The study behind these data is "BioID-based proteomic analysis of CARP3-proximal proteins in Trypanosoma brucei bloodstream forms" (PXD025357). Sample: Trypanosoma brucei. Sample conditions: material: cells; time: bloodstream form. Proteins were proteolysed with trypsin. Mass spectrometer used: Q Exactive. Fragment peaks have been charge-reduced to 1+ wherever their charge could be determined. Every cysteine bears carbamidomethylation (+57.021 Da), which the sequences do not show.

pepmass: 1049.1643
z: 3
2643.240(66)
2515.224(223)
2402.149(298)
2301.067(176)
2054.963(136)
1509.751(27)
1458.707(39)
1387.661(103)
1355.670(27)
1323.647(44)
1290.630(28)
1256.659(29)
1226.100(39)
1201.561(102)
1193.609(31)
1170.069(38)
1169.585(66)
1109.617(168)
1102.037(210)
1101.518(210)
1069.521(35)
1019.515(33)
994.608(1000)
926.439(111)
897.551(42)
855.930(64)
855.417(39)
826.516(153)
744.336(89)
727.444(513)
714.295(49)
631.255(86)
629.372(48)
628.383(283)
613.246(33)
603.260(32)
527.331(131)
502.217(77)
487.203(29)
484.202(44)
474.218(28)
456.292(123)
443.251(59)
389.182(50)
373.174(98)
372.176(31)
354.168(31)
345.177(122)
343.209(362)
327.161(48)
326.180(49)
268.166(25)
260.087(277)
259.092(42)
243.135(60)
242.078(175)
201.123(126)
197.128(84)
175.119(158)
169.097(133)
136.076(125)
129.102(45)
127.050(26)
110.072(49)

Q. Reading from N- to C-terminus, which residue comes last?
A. R, that is, arginine.

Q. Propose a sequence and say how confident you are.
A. GSDIEELTVFEESHNAMM[Oxidation]DPAVVTALPAR
Confidence: probable, 90%
Other contenders: GSDIEELTVFEESHNAM[Oxidation]MDPAVVTALPAR (outside chance, 10%)
The fragments leave the site open.

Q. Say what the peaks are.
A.
175.119: y1
343.209: y3
456.292: y4
527.331: y5
628.383: y6
727.444: y7
826.516: y8
897.551: y9
994.608: y10
1109.617: y11
1256.659: y12
855.417: y16++
2054.963: y19
1101.518: y20++
2301.067: y21
2402.149: y22
1201.561: y22++
2515.224: y23
260.087: b3
373.174: b4
502.217: b5
631.255: b6
744.336: b7
326.180: y3-NH3
1069.521: y20-CH4SO++
127.050: b2-H2O
242.078: b3-H2O
484.202: b5-H2O
613.246: b6-H2O
926.439: b9-H2O
345.177: a4
474.218: a5
603.260: a6
169.097: int(PA)
201.123: int(TV)
243.135: int(IE)
259.092: int(EE)
268.166: int(PAV)
354.168: int(IEE-H2O)
372.176: int(IEE)
443.251: int(ELTV)
487.203: int(DIEE)
110.072: Imm-H

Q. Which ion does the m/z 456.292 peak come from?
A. The signal at m/z 456.292 corresponds to y4, namely the last 4 residues (LPAR), charge 1+.

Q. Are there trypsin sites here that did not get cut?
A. Zero missed sites.

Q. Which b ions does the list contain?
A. b3, b4, b5, b6 and b7.